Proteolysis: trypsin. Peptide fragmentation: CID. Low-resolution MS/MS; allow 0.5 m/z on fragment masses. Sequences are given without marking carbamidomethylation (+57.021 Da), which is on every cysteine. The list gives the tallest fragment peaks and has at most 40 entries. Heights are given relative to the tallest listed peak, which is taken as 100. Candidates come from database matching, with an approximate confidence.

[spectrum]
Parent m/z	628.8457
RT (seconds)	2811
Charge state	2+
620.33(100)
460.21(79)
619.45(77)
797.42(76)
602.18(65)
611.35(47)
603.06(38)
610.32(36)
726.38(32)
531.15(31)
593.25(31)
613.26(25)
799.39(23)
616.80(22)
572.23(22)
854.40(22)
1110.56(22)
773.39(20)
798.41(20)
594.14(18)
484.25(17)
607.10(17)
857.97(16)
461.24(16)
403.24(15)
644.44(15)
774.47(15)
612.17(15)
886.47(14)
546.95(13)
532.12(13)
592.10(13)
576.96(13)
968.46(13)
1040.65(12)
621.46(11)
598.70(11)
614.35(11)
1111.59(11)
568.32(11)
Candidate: AAEVLELAGNAAK [99%]
Precursor mass error: -0.3 ppm
Bond coverage: 9 of 12
Measured neutral mass: 1255.677 Da
Specificity: one end was not made by the enzyme
Residues the ladder does not order: A2-V4
Peak assignments: 403.24 [y4], 460.21 [y5], 461.24 [y5 13C], 484.25 [b5], 531.15 [y6], 532.12 [y6 13C], 593.25 [y12^2], 613.26 [b6], 614.35 [b6 13C], 619.45 [parent-H2O^2], 644.44 [y7], 726.38 [b7], 773.39 [y8], 797.42 [b8], 798.41 [b8 13C], 854.40 [b9], 886.47 [y9], 968.46 [b10], 1110.56 [b12], 1111.59 [b12 13C]